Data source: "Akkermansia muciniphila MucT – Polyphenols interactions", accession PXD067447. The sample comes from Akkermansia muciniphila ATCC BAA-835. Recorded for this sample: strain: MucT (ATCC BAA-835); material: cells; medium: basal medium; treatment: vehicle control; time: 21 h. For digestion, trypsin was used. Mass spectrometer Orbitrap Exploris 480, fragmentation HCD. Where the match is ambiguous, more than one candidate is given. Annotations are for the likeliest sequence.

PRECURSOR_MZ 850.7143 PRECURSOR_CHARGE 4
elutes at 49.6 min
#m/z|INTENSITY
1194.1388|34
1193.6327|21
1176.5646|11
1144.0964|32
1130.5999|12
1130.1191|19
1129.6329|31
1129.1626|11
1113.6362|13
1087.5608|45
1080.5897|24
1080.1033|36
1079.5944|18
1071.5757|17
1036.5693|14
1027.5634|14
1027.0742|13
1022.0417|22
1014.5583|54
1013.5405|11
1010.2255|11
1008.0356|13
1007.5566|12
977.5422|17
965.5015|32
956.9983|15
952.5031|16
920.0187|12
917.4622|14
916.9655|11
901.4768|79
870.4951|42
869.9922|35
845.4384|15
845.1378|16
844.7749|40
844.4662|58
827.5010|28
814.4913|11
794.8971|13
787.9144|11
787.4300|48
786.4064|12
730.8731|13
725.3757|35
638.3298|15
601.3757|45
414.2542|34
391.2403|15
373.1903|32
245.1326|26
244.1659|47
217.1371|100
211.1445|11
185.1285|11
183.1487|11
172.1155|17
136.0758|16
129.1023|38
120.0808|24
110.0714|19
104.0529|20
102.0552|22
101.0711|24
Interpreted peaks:
ion	m/z
y2	244.17
y3	391.24
y5	601.38
y7	787.43
y8	901.48
y9	1014.56
y10	1113.64
b2	245.13
b3	373.19
b15 2+	916.97
b18 2+	1087.56
b18 3+	725.38
b19 2+	1144.10
b20 2+	1193.63
y1-H2O	129.10
y15-NH3 2+	844.47
a2	217.14
int. PL-CO	183.15
int. PL	211.14
imm(Q)	101.07
imm(E)	102.06
imm(M)	104.05
imm(H)	110.07
imm(F)	120.08
imm(Y)	136.08
b15 2+ iso1	917.46
b20 2+ iso1	1194.14
Shortlist: {"MIQLDEPVLREHYAHILDLVINGEPLFPK": 0.90}
Calculated mass: 3398.8061 Da | From protein: nucleoside-diphosphate kinase (Amuc_1580, B2ULL3) | Organism: Akkermansia muciniphila | Measured neutral mass: 3398.828 Da | Residues whose order the peaks leave open: M1-I2, L4-H15, I16-D18, G23-E24, P25-L26, P28-K29